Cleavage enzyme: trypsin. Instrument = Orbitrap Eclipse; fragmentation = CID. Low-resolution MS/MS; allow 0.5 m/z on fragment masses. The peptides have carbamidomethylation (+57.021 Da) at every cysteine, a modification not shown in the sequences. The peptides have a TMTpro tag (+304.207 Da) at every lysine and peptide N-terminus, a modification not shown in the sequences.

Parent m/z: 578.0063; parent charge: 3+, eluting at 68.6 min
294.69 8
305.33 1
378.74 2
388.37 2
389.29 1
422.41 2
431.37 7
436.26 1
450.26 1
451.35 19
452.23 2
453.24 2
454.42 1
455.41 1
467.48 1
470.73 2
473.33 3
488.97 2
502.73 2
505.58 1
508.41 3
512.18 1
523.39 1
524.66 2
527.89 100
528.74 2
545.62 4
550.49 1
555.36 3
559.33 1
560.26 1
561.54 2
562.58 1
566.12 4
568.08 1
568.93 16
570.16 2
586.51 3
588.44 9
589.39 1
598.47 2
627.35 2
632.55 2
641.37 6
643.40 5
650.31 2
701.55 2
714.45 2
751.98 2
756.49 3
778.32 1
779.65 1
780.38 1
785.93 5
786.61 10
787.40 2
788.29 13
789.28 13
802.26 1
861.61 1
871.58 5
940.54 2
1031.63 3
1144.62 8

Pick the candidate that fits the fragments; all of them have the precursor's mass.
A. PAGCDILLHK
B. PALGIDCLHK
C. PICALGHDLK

Result: B, PALGIDCLHK.

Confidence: 99%
Fragment assignments:
451.35 y1
588.44 y2
1144.62 b8
294.69 y2^2+
431.37 y4^2+
641.37 b9^2+
643.40 b4
871.58 b6
545.62 y6^2+
586.51 b3
756.49 b5
1031.63 b7
473.33 b2
701.55 y3
378.74 b5^2+
452.23 y1 isotope
589.39 y2 isotope